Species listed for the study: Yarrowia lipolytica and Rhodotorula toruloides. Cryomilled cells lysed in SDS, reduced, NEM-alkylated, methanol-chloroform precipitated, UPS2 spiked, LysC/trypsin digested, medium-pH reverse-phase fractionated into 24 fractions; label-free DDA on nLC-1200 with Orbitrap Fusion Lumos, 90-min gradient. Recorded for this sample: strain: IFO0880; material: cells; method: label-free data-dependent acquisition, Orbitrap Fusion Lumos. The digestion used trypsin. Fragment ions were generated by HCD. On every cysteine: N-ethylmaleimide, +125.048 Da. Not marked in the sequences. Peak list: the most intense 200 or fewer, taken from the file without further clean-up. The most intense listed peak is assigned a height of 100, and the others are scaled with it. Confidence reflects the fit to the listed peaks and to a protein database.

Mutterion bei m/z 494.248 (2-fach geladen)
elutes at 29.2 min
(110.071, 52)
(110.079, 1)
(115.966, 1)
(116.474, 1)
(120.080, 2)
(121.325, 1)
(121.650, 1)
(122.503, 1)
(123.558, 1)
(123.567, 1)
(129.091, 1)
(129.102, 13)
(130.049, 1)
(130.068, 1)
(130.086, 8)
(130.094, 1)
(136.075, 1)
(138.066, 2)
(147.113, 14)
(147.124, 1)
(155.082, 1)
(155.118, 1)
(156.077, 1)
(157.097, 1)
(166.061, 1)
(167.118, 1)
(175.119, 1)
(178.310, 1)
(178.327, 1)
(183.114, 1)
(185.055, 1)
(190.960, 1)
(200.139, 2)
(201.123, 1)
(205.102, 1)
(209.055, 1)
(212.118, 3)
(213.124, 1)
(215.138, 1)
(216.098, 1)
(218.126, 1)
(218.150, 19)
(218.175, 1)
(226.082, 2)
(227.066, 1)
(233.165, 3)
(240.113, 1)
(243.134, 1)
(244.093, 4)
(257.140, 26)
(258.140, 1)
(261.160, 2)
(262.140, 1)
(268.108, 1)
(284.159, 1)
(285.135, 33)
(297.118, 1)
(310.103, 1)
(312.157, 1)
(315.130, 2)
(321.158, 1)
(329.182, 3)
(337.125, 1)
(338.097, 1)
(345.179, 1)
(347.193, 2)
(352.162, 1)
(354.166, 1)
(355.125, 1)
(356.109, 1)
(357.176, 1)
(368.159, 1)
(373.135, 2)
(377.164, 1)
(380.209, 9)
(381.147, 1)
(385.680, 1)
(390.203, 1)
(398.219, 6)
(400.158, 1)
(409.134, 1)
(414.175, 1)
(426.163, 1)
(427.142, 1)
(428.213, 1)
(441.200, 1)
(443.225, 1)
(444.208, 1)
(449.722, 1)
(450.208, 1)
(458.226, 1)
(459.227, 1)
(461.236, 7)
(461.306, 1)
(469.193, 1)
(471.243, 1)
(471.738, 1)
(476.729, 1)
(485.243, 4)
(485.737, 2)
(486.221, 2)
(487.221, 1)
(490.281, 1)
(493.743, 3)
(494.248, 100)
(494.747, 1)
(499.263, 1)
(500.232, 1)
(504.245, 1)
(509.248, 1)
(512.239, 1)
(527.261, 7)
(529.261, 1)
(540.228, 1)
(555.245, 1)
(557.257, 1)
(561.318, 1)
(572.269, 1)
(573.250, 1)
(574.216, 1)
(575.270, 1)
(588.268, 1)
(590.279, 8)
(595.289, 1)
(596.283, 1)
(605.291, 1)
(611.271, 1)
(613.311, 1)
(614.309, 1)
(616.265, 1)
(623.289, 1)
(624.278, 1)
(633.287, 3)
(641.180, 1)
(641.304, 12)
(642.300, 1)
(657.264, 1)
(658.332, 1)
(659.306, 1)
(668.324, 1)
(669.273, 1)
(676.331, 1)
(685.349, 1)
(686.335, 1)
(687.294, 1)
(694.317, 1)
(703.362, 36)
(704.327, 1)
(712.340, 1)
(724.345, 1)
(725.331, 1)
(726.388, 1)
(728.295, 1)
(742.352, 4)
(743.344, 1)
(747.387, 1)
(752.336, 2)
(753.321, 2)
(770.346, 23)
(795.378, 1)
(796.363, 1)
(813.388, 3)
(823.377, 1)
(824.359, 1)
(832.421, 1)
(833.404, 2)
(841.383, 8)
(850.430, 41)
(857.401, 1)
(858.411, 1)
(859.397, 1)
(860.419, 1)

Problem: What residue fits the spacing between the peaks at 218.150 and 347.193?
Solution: The separation is 129.043, consistent with glutamate (E) at residue mass 129.043.

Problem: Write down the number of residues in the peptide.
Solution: 8 residues long.

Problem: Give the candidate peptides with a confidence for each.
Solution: HFLENEAK - confident, 99%

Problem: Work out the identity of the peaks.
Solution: H immonium (110.071), F immonium (120.080), y1-18 (129.102), y1-17 (130.086), y1 (147.113), y2-18 (200.139), y2-17 (201.123), internal LE-28 (215.138), internal EN-28 (216.098), y2 (218.150), internal EN-18 (226.082), internal FL-28 (233.165), internal LE (243.134), internal EN (244.093), a2 (257.140), a2 iso1 (258.140), internal FL (261.160), b2 (285.135), internal NEA-18 (297.118), internal NEA (315.130), b5^2 (321.158), y3-18 (329.182), y3 (347.193), internal ENE-18 (355.125), internal LEN (357.176), internal ENE (373.135), b6-17^2 (377.164), b3-18 (380.209), b6^2 (385.680), internal FLE (390.203), b3 (398.219), y4-18 (443.225), y4-17 (444.208), y4 (461.236), precursor-18^2 (485.243), precursor-17^2 (485.737), internal LENE (486.221), internal LENE iso1 (487.221), precursor^2 (494.248), precursor^2 iso1 (494.747), a4 (499.263), internal FLEN (504.245), b4-18 (509.248), b4 (527.261), y5-18 (572.269), y5-17 (573.250), y5 (590.279), a5 (613.311), a5 iso1 (614.309), b5-18 (623.289), b5-17 (624.278), b5 (641.304), y6-18 (685.349), y6-17 (686.335), y6 (703.362), a6 (742.352), b6-18 (752.336), b6-17 (753.321), b6 (770.346), a7 (813.388), b7-18 (823.377), b7-17 (824.359), y7-18 (832.421), y7-17 (833.404), b7 (841.383), y7 (850.430)

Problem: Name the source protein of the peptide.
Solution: 6-phosphogluconate dehydrogenase, decarboxylating (YALI1_B20462g, A0A1D8N7Z3, Yarrowia lipolytica), residues 48 to 55; number of other genes with the same peptide: 5.

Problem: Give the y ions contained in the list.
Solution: y1, y2, y3, y4, y5, y6 and y7.

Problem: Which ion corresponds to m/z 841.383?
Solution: Peak m/z 841.383 -> b7: the first 7 residues (HFLENEA), charge 1+.

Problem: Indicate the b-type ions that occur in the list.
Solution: b2, b3, b4, b5, b6 and b7.